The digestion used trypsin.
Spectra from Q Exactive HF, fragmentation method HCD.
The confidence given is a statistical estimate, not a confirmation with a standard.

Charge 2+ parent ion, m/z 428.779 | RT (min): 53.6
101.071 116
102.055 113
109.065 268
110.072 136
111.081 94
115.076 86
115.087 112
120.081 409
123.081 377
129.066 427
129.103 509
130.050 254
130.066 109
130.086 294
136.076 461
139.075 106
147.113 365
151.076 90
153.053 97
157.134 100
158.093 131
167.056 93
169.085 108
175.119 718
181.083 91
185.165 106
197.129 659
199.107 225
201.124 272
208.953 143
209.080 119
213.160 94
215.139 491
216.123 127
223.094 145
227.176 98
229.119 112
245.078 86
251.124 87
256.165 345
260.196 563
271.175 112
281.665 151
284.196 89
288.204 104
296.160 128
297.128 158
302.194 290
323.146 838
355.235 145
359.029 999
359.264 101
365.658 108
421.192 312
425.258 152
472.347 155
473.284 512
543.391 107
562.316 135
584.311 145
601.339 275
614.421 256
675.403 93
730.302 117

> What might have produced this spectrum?
EIAALVLK - 0.99

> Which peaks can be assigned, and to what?
147.113: y1, 260.196: y2, 359.264: y3, 472.347: y4, 614.421: y6, 129.103: y1-H2O, 130.086: y1-NH3, 296.160: b3-H2O, 102.055: a1, 215.139: a2

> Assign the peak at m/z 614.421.
The signal at m/z 614.421 is annotated y6: the last 6 residues (AALVLK), charge 1+.

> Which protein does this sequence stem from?
Uncharacterized protein (PHATRDRAFT_bd1435, B7S4B4), residues 84 to 91.